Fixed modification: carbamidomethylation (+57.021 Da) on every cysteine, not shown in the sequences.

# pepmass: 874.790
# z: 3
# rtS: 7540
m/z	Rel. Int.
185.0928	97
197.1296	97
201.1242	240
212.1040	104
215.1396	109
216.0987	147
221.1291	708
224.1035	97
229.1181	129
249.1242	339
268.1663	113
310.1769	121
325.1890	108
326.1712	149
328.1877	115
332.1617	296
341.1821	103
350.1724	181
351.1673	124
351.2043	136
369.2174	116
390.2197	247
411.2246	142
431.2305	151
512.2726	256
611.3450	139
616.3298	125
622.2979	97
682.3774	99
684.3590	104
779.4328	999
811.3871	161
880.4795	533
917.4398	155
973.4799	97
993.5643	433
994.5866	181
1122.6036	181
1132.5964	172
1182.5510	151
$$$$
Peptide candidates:
* TFTVTEKPEVID[-18.0106]ASELTPAVTTYK (toss-up, 45%)
* TFTVTEKPEVIDAS[-18.0106]ELTPAVTTYK (toss-up, 40%)
* anything else (long shot, 15%)
Positional isomers that this scan does not fully resolve.
Explained peaks under the best match:
197.1296  internal-LT-H2O
201.1242  internal-TV
215.1396  internal-LT
221.1291  a(2)
229.1181  internal-EV
249.1242  b(2)
268.1663  internal-PAV
310.1769  y(2)
326.1712  internal-PEV
332.1617  b(3)-H2O
350.1724  b(3)
369.2174  internal-TPAV
390.2197  y(7)²⁺
411.2246  y(3)
431.2305  b(4)-H2O
512.2726  y(4)
611.3450  y(5)
682.3774  y(6)
779.4328  y(7)
880.4795  y(8)
993.5643  y(9)
1122.6036  y(10)
1132.5964  b(10)

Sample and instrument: Cleavage enzyme: trypsin. Spectra were recorded on Q Exactive HF using HCD fragmentation.